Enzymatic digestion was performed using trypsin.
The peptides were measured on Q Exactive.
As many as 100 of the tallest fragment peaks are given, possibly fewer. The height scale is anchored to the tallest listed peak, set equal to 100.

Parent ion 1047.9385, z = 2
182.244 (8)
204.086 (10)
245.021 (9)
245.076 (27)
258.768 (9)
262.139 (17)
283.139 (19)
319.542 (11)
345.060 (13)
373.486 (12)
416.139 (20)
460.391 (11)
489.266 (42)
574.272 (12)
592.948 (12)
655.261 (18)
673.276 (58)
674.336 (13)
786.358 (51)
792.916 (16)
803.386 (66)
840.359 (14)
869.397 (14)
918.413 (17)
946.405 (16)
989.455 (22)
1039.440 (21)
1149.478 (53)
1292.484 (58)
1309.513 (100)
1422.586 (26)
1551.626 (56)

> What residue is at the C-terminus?
K = lysine.

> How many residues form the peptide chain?
Length: 18 residues.

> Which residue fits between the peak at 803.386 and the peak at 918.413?
The gap is 115.027, which matches aspartate (D), residue mass 115.027.

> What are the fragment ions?
262.14 (y2), 489.27 (y4), 674.34 (y6), 803.39 (y7), 918.41 (y8), 989.46 (y9), 1149.48 (y10), 1309.51 (y11), 655.26 (y11(2+)), 1422.59 (y12), 1551.63 (y13), 840.36 (y14(2+)), 245.08 (b2), 416.14 (b4), 673.28 (b6), 786.36 (b7), 946.41 (b8), 1292.48 (b11)

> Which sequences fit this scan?
DENGKEIC[+57.0215]C[+57.0215]ADEGQNLDK, probability 99%

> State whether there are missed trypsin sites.
Missed cleavages: 1; C-terminal to K5.

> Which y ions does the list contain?
y2, y4, y6, y7, y8, y9, y10, y11, y12, y13 and y14.

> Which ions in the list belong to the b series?
b2, b4, b6, b7, b8 and b11.